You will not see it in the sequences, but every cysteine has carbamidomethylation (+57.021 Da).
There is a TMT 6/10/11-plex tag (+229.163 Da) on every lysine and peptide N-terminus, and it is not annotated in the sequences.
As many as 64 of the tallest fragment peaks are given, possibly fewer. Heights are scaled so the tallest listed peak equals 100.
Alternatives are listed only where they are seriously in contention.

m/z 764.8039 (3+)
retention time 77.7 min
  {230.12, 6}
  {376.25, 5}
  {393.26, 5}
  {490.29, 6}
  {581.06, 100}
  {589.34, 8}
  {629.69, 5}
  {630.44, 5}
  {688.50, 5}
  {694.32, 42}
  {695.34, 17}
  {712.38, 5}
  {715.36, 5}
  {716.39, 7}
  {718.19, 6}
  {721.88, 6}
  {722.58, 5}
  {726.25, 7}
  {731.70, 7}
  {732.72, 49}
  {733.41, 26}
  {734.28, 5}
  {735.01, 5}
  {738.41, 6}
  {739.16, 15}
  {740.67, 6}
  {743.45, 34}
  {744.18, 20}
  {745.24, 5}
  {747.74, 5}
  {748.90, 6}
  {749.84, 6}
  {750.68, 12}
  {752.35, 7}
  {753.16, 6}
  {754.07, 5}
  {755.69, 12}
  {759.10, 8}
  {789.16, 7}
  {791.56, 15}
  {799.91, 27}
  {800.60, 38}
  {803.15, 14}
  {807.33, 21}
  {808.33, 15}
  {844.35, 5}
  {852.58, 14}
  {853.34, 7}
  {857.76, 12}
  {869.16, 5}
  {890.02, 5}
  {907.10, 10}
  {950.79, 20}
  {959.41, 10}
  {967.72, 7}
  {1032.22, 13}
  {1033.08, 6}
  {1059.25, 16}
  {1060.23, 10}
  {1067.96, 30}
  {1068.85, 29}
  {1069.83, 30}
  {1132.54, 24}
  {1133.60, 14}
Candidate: unidentified

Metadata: The sample originates from Homo sapiens. Proteomic profiling of formalin-fixed paraffin-embedded tumour specimens from 321 soft tissue sarcoma patients across 11 histological subtypes, to find molecular subgroups and prognostic signatures. Samples were multiplexed with TMT 11-plex alongside a pooled reference channel and fractionated, so each run holds a mix of patients. The sample: material: formalin-fixed paraffin-embedded tumour tissue; clinical group: soft tissue sarcoma; mixed: 10 sarcoma patient samples plus pooled reference; fraction: high-pH fraction 05. Enzymatic digestion was performed using trypsin. Mass spectrometer Orbitrap Fusion Lumos, fragmentation CID. Fragments were measured at unit resolution, so match them within 0.5 m/z.